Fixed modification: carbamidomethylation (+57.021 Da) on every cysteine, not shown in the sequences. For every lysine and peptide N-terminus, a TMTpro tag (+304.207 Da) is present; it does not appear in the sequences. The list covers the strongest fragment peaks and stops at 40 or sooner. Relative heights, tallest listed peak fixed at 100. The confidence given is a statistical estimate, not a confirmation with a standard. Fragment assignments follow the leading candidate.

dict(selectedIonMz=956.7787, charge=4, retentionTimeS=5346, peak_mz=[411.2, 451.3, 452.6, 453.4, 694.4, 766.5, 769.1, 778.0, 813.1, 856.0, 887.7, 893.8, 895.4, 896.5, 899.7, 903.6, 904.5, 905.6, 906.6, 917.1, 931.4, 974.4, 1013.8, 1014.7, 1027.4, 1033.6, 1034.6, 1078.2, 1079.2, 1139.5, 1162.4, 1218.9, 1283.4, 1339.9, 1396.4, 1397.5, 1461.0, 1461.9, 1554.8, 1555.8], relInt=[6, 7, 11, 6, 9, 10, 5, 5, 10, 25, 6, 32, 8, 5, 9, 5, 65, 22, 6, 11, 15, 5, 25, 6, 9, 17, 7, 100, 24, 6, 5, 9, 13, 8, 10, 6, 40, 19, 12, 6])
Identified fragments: 451.3 y1 +K | 694.4 y3 +DQ | 904.5 y5 +PI | 452.6 y5^2+ | 1033.6 y6 +E | 1139.5 b8 | 899.7 b11^2+ +PEK | 1013.8 b13^2+ +EV | 1078.2 b14^2+ +E | 1162.4 b16^2+ +PA | 1218.9 b17^2+ +L | 1283.4 b18^2+ +E | 1339.9 b19^2+ +L | 1396.4 b20^2+ +L | 1461.0 b21^2+ +E | 1554.8 y11-H2O | 895.4 a6 | 905.6 y5 isotope | 1034.6 y6 isotope
Shortlist:
1. STTVETTDPEKEVEPALELLEPIDQK, probability 0.90
Modified residues: only the fixed ones | Molecular formula: C150[13C]21H282N32[15N]6O58 | Monoisotopic mass: 3823.0812 Da | Matched intensity: 63% | Cleavages seen: 12 of 25 | Protein's organism: Homo sapiens | Precursor neutral mass: 3823.086 Da | Specificity: one end was not made by the enzyme | Order not shown by the fragments: S1-D8, P9-K11, E12-V13, P15-A16, P22-I23, D24-Q25

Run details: The biological source of the sample is Homo sapiens. Recorded for this sample: material: retina (macular punch inferior to fovea); mixed in multiplex: post-mortem interval 12 h and 18 h, 7 donors; fraction: high pH fraction 22% acetonitrile. The peptides come from proteins digested with trypsin. Instrument: Orbitrap Eclipse; fragmentation: CID. Fragment m/z values are accurate only to about 0.5.